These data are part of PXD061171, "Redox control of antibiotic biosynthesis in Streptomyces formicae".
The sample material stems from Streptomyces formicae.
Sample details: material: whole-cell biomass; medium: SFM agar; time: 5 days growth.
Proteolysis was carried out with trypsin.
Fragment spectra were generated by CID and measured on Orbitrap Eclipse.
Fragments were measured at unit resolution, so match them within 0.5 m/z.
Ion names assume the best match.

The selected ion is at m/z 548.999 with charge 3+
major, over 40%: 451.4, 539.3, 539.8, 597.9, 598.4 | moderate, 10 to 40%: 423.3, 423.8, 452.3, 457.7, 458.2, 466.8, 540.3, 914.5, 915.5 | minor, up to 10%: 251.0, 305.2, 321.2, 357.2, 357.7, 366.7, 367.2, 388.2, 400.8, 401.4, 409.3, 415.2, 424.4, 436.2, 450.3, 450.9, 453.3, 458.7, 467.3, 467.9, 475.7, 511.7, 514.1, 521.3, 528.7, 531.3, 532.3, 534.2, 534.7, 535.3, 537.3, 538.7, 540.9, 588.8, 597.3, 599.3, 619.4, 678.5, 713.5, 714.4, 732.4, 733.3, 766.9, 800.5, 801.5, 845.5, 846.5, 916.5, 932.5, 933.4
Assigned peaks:
- b4++, 366.7
- y4++, 400.8
- b5++, 423.3
- y1, 451.4
- y1 isotope, 452.3
- b6-H2O++ or y5++, 457.7
- b6++, 466.8
- b7-H2O++, 539.3
- b8++, 597.9
- b3, 619.4
- y3, 713.5
- b4, 732.4
- b4 isotope, 733.3
- y4, 800.5
- y4 isotope, 801.5
- b5, 845.5
- b5 isotope, 846.5
- b6-H2O, 914.5
- b6, 932.5
Best hit: [+304.2071]-ANELISYVK[+304.2071]
ID confidence: 99%
PTMs: a TMTpro tag on the N-terminus and a TMTpro tag on K9
Cleavages seen: 5 of 8
Protein: Helicase-like (KY5_6034, A0A291QHH6)
Position in protein: 527-535
Neutral mass: 1643.975 Da
Order taken from the database: A1-E3, Y7-V8